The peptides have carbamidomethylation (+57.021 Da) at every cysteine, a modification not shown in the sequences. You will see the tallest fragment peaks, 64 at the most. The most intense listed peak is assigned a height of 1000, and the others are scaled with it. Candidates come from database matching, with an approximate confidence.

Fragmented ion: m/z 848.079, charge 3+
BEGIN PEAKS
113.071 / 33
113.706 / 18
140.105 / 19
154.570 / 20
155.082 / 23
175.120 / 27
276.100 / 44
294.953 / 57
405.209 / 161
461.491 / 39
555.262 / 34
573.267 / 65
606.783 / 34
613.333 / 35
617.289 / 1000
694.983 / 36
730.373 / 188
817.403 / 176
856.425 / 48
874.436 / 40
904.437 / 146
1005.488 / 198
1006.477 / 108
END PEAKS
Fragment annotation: 175.12 y1, 405.21 y3, 617.29 y5, 730.37 y6, 817.40 y7, 904.44 y8, 1005.49 y9, 276.10 b3, 573.27 b6, 874.44 b9, 555.26 b6-H2O, 856.43 b9-H2O
Top hit: GMSPSLSTITSTSSSITSSIPDTER
Reliability: probable
Not ruled out: none found
Modified residues: none; Calculated monoisotopic mass: 2541.2116 Da; Matched intensity: 83%; Bonds covered: 10 of 24; Protein match: Segment polarity protein dishevelled homolog DVL-3 (DVL3, Q92997); Protein's organism: Homo sapiens; Precursor neutral mass: 2541.215 Da; Order taken from the database: G1-S3, P4-L6, S7-I9, T10-I16, P21-D22, T23-E24

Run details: This sample is of Homo sapiens origin. MS2 fragmentation method: HCD.